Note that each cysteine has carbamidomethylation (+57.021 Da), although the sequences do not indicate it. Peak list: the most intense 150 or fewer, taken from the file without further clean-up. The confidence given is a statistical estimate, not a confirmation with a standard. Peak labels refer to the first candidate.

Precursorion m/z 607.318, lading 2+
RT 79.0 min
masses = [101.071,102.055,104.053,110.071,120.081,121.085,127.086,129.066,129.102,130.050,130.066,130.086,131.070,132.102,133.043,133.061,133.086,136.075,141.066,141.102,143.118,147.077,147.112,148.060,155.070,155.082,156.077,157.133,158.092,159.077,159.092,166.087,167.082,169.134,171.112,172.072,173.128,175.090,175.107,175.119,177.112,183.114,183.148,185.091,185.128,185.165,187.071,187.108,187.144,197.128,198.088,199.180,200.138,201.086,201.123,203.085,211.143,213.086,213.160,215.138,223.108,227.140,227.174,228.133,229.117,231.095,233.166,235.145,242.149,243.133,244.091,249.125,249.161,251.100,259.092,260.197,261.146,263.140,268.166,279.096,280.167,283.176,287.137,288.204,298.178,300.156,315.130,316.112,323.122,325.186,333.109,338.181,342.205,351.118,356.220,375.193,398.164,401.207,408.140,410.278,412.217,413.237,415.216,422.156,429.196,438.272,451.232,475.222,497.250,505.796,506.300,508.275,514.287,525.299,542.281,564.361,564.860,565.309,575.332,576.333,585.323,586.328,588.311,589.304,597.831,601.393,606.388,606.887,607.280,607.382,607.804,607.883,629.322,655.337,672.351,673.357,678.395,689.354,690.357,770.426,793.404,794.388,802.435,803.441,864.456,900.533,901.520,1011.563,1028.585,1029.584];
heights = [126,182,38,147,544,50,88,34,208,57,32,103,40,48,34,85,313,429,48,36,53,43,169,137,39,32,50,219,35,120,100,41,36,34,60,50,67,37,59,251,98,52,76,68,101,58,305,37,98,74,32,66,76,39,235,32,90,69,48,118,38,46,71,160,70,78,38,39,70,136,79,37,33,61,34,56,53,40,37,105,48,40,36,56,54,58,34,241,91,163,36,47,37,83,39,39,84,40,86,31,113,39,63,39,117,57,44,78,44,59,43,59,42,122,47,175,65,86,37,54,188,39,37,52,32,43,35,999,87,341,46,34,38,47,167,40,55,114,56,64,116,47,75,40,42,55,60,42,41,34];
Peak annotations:
102.06 → immonium E
130.05 → y1-H2O
148.06 → y1
159.08 → a2
187.07 → b2
243.13 → y2-H2O
261.15 → y2
316.11 → b3
429.20 → b4
514.29 → a5
542.28 → b5
585.32 → y5
586.33 → y5+i
672.35 → y6
673.36 → y6+i
Call: GEELLSPLNLE
Match probability: 0.99
Modified residues: none; Chemical formula: C53H88N12O20; Intensity explained: 14%; Cleavages seen: 7 of 10; Observed mass: 1212.621 Da

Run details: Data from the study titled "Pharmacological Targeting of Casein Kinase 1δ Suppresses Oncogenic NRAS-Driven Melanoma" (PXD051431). The sample is from Homo sapiens. The sample: material: cells; treatment: bait: FLAG-S-USP46; extract: tandem affinity purification (anti-FLAG then S-protein). Proteins were cut into peptides with trypsin. How were the spectra acquired? On Q Exactive, using HCD.